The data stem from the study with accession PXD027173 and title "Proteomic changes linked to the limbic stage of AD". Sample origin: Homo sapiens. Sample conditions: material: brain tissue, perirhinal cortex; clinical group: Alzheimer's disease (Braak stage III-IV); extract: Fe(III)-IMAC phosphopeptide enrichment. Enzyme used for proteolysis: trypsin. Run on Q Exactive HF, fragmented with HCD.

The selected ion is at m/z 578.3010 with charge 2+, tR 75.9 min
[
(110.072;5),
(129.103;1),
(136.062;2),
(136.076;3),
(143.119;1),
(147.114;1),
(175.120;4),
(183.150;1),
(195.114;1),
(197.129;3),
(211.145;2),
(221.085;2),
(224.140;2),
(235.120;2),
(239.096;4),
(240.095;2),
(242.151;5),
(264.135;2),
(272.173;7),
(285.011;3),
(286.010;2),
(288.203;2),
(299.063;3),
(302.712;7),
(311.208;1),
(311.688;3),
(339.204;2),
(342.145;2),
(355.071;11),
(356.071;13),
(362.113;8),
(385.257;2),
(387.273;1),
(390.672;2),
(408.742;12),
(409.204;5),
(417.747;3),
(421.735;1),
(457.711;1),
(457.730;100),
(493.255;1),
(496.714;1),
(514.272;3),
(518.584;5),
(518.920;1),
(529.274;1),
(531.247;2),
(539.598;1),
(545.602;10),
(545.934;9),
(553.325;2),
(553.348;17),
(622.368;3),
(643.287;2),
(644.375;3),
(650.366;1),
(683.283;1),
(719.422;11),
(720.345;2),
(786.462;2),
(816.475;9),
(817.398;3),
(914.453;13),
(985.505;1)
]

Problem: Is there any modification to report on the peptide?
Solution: Yes. Reportable: phosphorylation on S6.

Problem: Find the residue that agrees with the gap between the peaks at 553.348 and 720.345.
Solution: Measured gap 166.997 versus residue mass 166.998: a match to serine (S) with phosphorylation.

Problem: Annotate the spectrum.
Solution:
175.120 y1
183.150 internal LP-CO
195.114 internal PP
211.145 internal LP
224.140 b3-H2O
242.151 b3
272.173 y2
311.208 a4
311.688 y6-H3PO4(2+)
339.204 b4
362.113 internal PPS(+79.97)
385.257 y3
408.742 y8-H3PO4(2+)
409.204 y7(2+)
457.730 y8(2+)
514.272 y9(2+)
553.348 y5
622.368 y6-H3PO4
643.287 internal PPS(+79.97)PAL
719.422 y7-H3PO4
720.345 y6
816.475 y8-H3PO4
817.398 y7
914.453 y8

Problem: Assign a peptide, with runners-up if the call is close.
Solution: GALPPS(+79.97)PALPR 99%

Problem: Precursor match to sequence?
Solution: The calculated m/z equals 578.2997; accordingly, the error equals +2.2 ppm.